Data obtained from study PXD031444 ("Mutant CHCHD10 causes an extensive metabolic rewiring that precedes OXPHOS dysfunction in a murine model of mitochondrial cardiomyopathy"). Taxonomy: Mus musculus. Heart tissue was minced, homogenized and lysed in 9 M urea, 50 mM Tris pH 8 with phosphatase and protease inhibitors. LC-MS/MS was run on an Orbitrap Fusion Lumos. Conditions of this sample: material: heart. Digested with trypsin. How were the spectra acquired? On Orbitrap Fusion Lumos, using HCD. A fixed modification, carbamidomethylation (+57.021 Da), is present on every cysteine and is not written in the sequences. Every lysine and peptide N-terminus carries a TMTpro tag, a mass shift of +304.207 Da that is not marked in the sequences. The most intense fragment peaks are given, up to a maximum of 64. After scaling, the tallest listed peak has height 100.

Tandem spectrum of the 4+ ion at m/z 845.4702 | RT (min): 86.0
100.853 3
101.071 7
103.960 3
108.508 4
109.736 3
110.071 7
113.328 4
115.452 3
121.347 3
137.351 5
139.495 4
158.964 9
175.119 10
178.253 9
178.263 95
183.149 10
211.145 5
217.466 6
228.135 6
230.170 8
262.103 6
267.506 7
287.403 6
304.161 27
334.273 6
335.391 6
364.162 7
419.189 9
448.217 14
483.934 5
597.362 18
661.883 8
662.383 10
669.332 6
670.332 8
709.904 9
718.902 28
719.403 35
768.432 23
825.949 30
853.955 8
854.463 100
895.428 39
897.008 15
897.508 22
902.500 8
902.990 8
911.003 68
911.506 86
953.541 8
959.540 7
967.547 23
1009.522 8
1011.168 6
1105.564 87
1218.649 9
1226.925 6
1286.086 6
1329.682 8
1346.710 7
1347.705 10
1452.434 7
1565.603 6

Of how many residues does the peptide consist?
24 residues.

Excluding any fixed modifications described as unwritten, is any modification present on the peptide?
Nope.

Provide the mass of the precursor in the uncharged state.
Computed: 3377.852 Da. Method: (m/z − 1.00728) × 4.

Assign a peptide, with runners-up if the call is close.
KLNNDENVDGLLVQLPLPEHIDER
Probability: 99%
Could also be: nothing close

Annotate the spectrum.
immonium Q 101.071; immonium H 110.071; y1 175.119; internal LP-CO 183.149; internal LP 211.145; internal LN 228.135; y2 304.161; internal PEH 364.162; y3 419.189; y7²⁺ 448.217; b5²⁺ 597.362; b6²⁺ 661.883; b6²⁺ isotope 662.383; y5 669.332; b7-H2O²⁺ 709.904; b7²⁺ 718.902; b7²⁺ isotope 719.403; b8²⁺ 768.432; b9²⁺ 825.949; b10²⁺ 854.463; y7 895.428; b11²⁺ 911.003; b11²⁺ isotope 911.506; b12²⁺ 967.547; y9 1105.564; y10 1218.649; y11-NH3 1329.682; y11 1346.710; y11 isotope 1347.705

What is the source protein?
Bifunctional methylenetetrahydrofolate dehydrogenase/cyclohydrolase, mitochondrial (Mthfd2, P18155), residues 119 to 142.

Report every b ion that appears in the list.
b5, b6, b7, b8, b9, b10, b11 and b12.

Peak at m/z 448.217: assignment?
m/z 448.217 = y7²⁺; the last 7 residues (PEHIDER), charge 2+.